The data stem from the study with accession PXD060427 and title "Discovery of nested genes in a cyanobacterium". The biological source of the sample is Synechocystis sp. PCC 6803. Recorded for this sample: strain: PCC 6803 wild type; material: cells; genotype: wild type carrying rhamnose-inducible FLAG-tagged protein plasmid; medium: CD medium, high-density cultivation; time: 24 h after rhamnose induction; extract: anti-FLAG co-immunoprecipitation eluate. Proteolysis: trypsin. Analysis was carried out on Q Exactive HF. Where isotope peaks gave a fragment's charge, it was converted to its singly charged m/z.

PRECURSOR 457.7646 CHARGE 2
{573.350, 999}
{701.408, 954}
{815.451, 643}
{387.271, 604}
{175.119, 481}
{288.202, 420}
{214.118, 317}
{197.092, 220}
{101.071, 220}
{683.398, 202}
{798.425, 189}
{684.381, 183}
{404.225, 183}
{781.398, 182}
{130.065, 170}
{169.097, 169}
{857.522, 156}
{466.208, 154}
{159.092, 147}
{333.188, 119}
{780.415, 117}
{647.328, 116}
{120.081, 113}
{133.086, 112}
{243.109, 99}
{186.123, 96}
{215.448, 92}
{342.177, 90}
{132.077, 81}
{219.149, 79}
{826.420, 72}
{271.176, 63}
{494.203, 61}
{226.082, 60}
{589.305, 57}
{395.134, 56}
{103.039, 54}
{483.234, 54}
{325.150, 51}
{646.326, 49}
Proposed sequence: VNQWVIR [0.99]
PTMs: none
Formula: C42H67N13O10
Calculated monoisotopic mass: 913.5134 Da
Precursor error: +1.4 ppm
Intensity explained: 70%
Backbone bonds with an ion: 6 of 6
From protein: 1,4-alpha-glucan branching enzyme GlgB (glgB, P52981)
Order taken from the database: none
Assigned peaks: Imm-Q (101.071), Imm-W (159.092), y1 (175.119), a2 (186.123), b2-NH3 (197.092), b2 (214.118), NQ internal (243.109), y2-NH3 (271.176), y2 (288.202), b3-NH3 (325.150), b3 (342.177), y3 (387.271), y4 (573.350), y5-NH3 (684.381), y5 (701.408), y6-NH3 (798.425), y6 (815.451)